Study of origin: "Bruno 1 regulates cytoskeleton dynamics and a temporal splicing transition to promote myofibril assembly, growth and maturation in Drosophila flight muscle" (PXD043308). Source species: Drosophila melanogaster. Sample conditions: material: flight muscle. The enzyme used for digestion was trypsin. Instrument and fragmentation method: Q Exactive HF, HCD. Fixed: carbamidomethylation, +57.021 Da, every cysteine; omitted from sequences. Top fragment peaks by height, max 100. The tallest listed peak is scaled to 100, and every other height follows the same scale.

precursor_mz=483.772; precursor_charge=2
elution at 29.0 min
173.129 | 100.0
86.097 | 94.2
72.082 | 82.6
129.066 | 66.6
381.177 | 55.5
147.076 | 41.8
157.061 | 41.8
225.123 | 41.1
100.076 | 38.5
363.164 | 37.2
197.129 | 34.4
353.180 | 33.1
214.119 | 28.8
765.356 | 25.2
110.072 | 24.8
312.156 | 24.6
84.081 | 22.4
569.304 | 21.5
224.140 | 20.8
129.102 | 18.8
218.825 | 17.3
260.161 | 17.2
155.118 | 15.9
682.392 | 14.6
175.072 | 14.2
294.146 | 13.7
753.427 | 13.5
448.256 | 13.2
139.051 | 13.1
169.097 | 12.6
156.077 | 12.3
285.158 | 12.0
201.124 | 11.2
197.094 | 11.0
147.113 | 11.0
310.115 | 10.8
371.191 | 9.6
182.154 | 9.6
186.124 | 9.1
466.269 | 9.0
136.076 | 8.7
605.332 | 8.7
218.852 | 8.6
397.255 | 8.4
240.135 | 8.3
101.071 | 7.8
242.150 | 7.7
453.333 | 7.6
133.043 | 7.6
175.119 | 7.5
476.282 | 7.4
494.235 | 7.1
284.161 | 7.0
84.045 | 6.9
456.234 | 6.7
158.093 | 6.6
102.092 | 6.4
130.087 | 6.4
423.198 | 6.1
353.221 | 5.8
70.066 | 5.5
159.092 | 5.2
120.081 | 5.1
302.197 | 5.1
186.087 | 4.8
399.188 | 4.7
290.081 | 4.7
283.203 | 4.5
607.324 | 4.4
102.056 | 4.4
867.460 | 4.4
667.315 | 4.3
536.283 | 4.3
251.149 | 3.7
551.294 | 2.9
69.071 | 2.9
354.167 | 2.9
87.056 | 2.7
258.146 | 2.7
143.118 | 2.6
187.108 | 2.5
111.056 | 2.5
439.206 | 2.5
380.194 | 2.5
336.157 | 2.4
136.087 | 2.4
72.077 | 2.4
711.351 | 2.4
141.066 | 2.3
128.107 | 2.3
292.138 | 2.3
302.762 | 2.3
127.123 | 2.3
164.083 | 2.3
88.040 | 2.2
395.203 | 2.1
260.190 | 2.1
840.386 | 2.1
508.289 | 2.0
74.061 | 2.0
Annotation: y1 +K (147.113); y3 +HI (397.255); y5 +GD (569.304); y6 +L (682.392); y7 +A (753.427); y8 +N (867.460); b2 +VN (214.119); b3 +A (285.158); y1-H2O (129.102); y1-NH3 (130.087); y5-H2O (551.294); b2-NH3 (197.094); a2 (186.124); internal ALG (242.150); internal GDH (310.115); internal LGDH (423.198); imm(V) (72.082); imm(K-NH3) (84.081); imm(L/I) (86.097); imm(N) (87.056); imm(D) (88.040); imm(H) (110.072)
Top candidate: VNALGDHIK
Confidence: high, 99%
PTMs: none
Molecular formula: C42H71N13O13
Bonds covered: 6 of 8
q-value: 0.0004
Protein: Muscle-specific protein 300 kDa (Msp300, M9MRD1)
Taxon: Drosophila melanogaster
Neutral mass: 965.529 Da